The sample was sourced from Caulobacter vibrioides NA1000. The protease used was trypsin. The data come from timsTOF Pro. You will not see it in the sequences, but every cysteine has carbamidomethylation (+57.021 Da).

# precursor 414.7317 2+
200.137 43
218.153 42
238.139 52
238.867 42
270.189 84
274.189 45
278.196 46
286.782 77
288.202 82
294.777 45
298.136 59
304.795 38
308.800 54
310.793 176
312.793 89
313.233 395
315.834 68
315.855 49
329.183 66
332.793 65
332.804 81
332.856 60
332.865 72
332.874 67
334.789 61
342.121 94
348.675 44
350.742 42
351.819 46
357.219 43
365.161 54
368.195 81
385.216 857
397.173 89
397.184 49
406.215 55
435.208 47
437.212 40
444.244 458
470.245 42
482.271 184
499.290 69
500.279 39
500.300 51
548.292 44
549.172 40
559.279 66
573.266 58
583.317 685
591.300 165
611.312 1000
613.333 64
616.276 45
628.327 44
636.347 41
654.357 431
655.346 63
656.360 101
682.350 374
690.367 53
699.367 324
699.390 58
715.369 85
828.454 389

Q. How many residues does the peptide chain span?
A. Its length is 7 residues.

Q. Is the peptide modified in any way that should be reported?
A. No, none.

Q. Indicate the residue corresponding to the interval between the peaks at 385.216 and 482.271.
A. The distance between the peaks is 97.055, which fits the residue mass of proline (P), 97.053.

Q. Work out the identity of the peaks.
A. 218.153 = y2 | 444.244 = y4 | 559.279 = y5 | 715.369 = y6 | 270.189 = b2 | 385.216 = b3 | 482.271 = b4 | 611.312 = b5 | 682.350 = b6 | 200.137 = y2-H2O | 329.183 = y3-H2O | 368.195 = b3-NH3 | 357.219 = a3 | 583.317 = a5 | 654.357 = a6 | 406.215 = parent-NH3++ | 828.454 = parent | 298.136 = internal-PEA

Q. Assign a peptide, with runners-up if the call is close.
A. LRDPEAK (prob. 0.98)

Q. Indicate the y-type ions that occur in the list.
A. y2, y4, y5 and y6.